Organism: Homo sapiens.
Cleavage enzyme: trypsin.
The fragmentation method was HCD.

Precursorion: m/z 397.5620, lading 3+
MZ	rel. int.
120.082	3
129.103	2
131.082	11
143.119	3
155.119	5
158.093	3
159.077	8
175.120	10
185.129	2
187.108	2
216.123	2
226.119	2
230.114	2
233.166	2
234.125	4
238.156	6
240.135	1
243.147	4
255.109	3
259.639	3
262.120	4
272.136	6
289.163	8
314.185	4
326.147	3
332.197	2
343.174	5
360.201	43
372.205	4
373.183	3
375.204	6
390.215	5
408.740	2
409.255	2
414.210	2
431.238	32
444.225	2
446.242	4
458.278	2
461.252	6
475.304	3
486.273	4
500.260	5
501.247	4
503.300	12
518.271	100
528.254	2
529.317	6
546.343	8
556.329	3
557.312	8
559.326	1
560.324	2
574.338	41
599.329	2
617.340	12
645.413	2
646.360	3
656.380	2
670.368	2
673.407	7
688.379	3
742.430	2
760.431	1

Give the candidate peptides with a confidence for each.
KNFIAVSAANR 0.99

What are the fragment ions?
175.120 [y1], 289.163 [y2], 360.201 [y3], 431.238 [y4], 216.123 [y4++], 518.271 [y5], 259.639 [y5++], 617.340 [y6], 688.379 [y7], 243.147 [b2], 390.215 [b3], 503.300 [b4], 574.338 [b5], 673.407 [b6], 158.093 [y1-NH3], 272.136 [y2-NH3], 343.174 [y3-NH3], 414.210 [y4-NH3], 500.260 [y5-H2O], 501.247 [y5-NH3], 599.329 [y6-H2O], 670.368 [y7-H2O], 226.119 [b2-NH3], 372.205 [b3-H2O], 486.273 [b4-NH3], 556.329 [b5-H2O], 557.312 [b5-NH3], 656.380 [b6-NH3], 742.430 [b7-H2O], 475.304 [a4], 546.343 [a5], 645.413 [a6], 131.082 [internal SA-CO], 159.077 [internal SA], 185.129 [internal IA], 187.108 [internal VS], 230.114 [internal SAA], 234.125 [internal NF-CO], 262.120 [internal NF], 332.197 [internal FIA], 375.204 [internal NFI], 446.242 [internal NFIA], 120.082 [F immonium]

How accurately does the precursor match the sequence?
Calculated m/z: 397.5595; error: +6.2 ppm.

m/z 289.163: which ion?
m/z 289.163 is y2: the last 2 residues (NR), charge 1+.

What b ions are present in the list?
b2, b3, b4, b5 and b6.